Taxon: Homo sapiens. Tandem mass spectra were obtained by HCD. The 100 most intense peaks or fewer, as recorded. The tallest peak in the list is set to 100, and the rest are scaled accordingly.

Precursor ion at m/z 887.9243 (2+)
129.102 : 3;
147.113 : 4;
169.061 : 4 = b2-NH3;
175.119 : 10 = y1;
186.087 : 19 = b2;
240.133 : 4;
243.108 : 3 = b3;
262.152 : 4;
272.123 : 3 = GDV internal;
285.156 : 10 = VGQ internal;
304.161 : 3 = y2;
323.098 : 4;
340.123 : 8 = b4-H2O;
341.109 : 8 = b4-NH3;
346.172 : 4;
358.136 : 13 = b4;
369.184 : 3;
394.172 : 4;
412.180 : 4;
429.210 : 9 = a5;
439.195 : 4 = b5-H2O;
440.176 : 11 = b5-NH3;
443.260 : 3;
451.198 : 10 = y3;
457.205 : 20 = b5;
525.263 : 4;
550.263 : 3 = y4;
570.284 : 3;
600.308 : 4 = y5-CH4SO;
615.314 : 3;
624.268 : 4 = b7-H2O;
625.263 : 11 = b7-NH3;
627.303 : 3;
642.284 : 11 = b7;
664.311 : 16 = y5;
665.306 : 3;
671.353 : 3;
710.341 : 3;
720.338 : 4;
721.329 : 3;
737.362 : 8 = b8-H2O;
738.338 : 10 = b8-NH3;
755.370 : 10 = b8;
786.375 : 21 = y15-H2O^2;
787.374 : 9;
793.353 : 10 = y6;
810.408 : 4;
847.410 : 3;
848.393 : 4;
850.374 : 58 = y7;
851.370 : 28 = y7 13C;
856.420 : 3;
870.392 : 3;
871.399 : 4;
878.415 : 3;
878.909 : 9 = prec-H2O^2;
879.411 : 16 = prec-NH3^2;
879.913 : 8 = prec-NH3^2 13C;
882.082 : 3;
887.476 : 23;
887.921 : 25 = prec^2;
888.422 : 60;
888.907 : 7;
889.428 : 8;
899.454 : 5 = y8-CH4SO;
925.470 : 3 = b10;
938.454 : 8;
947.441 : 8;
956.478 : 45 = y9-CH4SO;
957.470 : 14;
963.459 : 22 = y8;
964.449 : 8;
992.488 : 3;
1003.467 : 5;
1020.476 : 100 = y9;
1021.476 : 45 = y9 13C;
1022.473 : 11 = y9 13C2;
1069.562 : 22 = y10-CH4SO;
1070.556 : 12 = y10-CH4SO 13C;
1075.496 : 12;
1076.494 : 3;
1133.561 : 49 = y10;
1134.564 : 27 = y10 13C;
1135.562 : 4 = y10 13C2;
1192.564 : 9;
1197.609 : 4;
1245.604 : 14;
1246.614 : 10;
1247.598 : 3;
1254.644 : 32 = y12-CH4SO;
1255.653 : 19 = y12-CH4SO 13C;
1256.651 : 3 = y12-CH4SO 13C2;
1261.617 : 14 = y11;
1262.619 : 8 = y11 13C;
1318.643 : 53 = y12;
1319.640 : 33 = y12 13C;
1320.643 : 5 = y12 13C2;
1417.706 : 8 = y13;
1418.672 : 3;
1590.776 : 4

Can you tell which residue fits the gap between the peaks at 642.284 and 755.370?
Observed difference: 113.086. Matching residue: leucine or isoleucine (L/I). Residue mass: 113.084.

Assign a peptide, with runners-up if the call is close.
GQGDVGQLGLGENVM(ox)ER
How sure: 0.99

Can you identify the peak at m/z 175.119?
m/z 175.119, ion y1, the last residue (R), charge 1+.

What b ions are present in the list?
b2, b3, b4, b5, b7, b8 and b10.